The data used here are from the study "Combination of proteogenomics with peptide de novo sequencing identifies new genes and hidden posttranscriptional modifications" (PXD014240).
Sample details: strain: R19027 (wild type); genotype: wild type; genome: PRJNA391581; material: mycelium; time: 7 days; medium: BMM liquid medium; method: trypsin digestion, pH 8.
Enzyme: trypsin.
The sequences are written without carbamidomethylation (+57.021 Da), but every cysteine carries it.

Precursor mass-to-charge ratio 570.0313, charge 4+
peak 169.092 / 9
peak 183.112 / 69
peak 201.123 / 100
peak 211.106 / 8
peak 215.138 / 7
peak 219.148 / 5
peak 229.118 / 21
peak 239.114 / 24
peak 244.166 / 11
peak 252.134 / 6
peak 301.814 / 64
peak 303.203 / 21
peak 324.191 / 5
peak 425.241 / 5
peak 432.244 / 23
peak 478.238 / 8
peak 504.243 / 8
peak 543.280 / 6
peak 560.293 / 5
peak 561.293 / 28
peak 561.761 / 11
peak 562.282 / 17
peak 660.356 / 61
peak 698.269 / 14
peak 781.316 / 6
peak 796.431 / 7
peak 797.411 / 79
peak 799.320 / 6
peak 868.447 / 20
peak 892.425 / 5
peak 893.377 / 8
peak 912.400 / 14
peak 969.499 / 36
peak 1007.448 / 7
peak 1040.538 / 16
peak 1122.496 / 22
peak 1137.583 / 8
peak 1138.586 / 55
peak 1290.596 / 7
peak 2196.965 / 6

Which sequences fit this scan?
1. EVLTHKDSDDPATAHVEEGVK (0.99)

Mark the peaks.
ion	m/z
a2+	201.123
y7+	797.411
y6+	660.356
y9+	969.499
y5+	561.293
int(TH)	239.114
y4+	432.244
b10-H2O+	1122.496
b2+	229.118
y3+	303.203
y8+	868.447
y10+	1040.538
b10-H2O++	561.761
y11+	1137.583
b2-H2O+	211.106
int(PATAH)	478.238
b9-H2O++	504.243
b19-H2O++	1007.448
b12-H2O+	1290.596
int(LT)	215.138
y5-H2O+	543.280
y11-H2O++	560.293
b3-H2O+	324.191
b4-H2O+	425.241